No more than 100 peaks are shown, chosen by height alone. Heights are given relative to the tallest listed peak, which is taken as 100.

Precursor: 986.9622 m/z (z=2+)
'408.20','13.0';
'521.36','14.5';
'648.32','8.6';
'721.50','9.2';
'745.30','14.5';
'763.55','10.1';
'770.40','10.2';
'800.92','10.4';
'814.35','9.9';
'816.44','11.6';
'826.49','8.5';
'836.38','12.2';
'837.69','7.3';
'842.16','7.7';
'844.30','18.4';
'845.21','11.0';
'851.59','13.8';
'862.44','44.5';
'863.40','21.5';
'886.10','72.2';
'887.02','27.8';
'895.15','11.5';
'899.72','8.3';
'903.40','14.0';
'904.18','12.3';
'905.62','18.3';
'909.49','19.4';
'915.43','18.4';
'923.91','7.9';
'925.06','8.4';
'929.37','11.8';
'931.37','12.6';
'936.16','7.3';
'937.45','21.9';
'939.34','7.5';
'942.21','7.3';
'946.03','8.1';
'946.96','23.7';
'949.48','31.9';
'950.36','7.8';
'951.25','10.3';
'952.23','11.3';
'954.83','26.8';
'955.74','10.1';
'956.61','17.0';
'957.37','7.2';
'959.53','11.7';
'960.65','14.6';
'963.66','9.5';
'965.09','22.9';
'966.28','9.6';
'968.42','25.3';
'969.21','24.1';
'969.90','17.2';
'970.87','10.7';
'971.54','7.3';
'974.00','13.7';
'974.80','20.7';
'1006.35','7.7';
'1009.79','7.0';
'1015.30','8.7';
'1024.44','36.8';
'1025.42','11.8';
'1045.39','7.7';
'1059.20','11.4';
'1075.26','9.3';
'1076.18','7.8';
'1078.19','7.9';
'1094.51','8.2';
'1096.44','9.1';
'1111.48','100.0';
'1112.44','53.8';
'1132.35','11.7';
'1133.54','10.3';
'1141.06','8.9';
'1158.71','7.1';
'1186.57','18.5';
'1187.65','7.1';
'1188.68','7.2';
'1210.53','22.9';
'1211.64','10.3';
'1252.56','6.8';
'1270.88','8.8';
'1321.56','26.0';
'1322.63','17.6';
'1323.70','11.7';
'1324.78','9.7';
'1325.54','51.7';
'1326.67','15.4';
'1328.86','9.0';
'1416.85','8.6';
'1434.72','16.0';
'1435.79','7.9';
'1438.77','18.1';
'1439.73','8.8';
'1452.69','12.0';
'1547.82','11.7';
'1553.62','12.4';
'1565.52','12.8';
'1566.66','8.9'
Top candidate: GSQFDLDVSSTDTVLNM(+15.99)K
Estimated probability: 99%
Close rivals: none in contention
Modifications: oxidation on M17 | Elemental formula: C82H133N21O33S | Error: +0.2 ppm | Explained intensity: 40% | Bonds covered: 11 of 17 | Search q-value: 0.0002 | From protein: Ubiquitin receptor RAD23 (KP509_13G041900, A0A8T2TI85) | Protein's organism: Ceratopteris richardii | Neutral mass: 1971.910 Da | Stretches of unproven order: G1-F4, T13-V14, N16-K18
Peak identities: [(408.20, "y3"), (521.36, "y4"), (648.32, "b6"), (721.50, "y6"), (745.30, "b7-H2O"), (836.38, "y7"), (844.30, "b8-H2O"), (845.21, "b8-H2O+i"), (862.44, "b8"), (863.40, "b8+i"), (931.37, "b9-H2O"), (937.45, "y8"), (949.48, "b9"), (950.36, "b9+i"), (1006.35, "y9-H2O"), (1024.44, "y9"), (1025.42, "y9+i"), (1094.51, "y10-NH3"), (1111.48, "y10"), (1112.44, "y10+i"), (1210.53, "y11"), (1211.64, "y11+i"), (1252.56, "b12"), (1325.54, "y12"), (1326.67, "y12+i"), (1438.77, "y13"), (1439.73, "y13+i"), (1452.69, "b14"), (1553.62, "y14")]

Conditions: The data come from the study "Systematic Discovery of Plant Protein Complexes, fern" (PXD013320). Sample origin: Ceratopteris richardii. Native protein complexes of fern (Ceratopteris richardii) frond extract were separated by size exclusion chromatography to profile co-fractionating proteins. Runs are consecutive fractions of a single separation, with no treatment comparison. Sample details: run type: fraction series; material: frond extract; extract: native extract, size exclusion chromatography. Peptides were generated by digestion with trypsin. Data acquired on Orbitrap Fusion. Fragment tolerance: 0.5 m/z.